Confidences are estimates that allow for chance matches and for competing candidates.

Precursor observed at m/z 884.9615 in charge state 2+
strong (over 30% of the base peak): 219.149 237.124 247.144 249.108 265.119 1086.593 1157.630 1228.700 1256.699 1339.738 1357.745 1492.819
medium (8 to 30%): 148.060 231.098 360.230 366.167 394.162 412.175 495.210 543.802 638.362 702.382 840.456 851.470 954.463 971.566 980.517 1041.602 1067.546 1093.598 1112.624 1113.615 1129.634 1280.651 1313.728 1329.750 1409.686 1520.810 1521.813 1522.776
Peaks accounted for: y1 +E = 148.06 | y2 +T = 249.11 | y3 +Y = 412.18 | y8 = 954.46 | y9 +I = 1067.55 | y11 +NV = 1280.65 | y12 +E = 1409.69 | y13 +L = 1522.78 | b2 +VF = 247.14 | b3 +L = 360.23 | b6 +ENV = 702.38 | b8 +IR = 971.57 | b9 +D = 1086.59 | b9 2+ = 543.80 | b10 +A = 1157.63 | b11 +V = 1256.70 | b12 +T = 1357.75 | b13 +Y = 1520.81 | y2-H2O = 231.10 | y3-H2O = 394.16 | y4-H2O = 495.21 | b12-H2O = 1339.74 | a2 = 219.15 | a10 = 1129.63 | a11 = 1228.70 | a12 = 1329.75 | a13 = 1492.82 | internal-TY-CO = 237.12 | internal-TY = 265.12 | internal-TYT = 366.17 | b13 M+1 = 1521.81
Candidate sequences:
1. VFLENVIRDAVTYTE | secure, 99%
Modified residues: none | Formula: C80H125N19O26 | Theoretical neutral mass: 1767.9043 Da | Precursor error: +2.3 ppm | Share of listed intensity explained: 89% | Bonds covered: 12 of 14 | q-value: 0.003

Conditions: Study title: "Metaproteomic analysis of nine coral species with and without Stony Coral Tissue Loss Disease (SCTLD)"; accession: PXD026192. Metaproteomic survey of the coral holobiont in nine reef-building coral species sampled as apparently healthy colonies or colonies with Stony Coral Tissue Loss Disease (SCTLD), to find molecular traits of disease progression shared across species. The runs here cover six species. Conditions of this sample: organism: Meandrina meandrites; material: coral nubbin (tissue with skeleton). Proteolysis: trypsin. Instrument for these spectra: Orbitrap Fusion Lumos.